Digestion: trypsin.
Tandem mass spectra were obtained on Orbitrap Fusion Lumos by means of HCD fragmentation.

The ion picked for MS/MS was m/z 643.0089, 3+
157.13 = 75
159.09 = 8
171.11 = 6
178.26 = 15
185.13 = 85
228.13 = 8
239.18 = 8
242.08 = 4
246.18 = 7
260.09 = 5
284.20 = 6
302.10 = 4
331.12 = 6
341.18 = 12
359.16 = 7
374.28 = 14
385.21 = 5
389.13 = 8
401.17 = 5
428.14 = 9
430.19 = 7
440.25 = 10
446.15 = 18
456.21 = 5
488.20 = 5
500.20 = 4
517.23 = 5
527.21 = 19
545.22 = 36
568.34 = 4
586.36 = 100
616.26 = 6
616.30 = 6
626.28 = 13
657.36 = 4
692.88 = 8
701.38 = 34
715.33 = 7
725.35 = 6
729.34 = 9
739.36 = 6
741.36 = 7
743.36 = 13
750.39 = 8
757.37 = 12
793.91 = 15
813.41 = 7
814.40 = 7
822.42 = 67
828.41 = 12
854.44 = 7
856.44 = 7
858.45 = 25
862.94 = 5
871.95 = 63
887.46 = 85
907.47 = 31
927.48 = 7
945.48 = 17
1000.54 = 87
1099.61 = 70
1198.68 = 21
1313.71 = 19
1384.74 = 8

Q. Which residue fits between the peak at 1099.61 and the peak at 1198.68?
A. The match is valine (V): gap 99.07, residue mass 99.07.

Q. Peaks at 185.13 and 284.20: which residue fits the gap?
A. Observed difference: 99.07. Matching residue: valine (V). Residue mass: 99.07.

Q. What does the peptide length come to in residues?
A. It contains 18 residues.

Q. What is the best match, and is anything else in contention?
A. IAVGSDADVVIWDPDKVK
Assignment confidence: 99%

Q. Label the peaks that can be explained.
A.
- y2, 246.18
- y3, 374.28
- y5, 586.36
- y6, 701.38
- y7, 887.46
- y8, 1000.54
- y9, 1099.61
- y10, 1198.68
- y11, 1313.71
- y11^2, 657.36
- y12, 1384.74
- y12^2, 692.88
- y13^2, 750.39
- y14^2, 793.91
- y15^2, 822.42
- y16^2, 871.95
- y17^2, 907.47
- b2, 185.13
- b3, 284.20
- b8, 729.34
- b9, 828.41
- b10, 927.48
- y5-H2O, 568.34
- y15-H2O^2, 813.41
- y16-H2O^2, 862.94
- a2, 157.13
- AV internal, 171.11
- AVG internal, 228.13
- GSD-H2O internal, 242.08
- GSD internal, 260.09
- DAD internal, 302.10
- GSDA internal, 331.12
- PDK internal, 341.18
- VGSD internal, 359.16
- ADVV internal, 385.21
- SDAD internal, 389.13
- DADV internal, 401.17
- PDKV internal, 440.25
- DPDK internal, 456.21
- imm W, 159.09

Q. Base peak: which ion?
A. Ion y5 is the peak at m/z 586.36: the last 5 residues (PDKVK), charge 1+.

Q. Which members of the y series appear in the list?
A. y2, y3, y5, y6, y7, y8, y9, y10, y11, y12, y13, y14, y15, y16 and y17.

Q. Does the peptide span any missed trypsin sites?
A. The peptide has 1, after K16.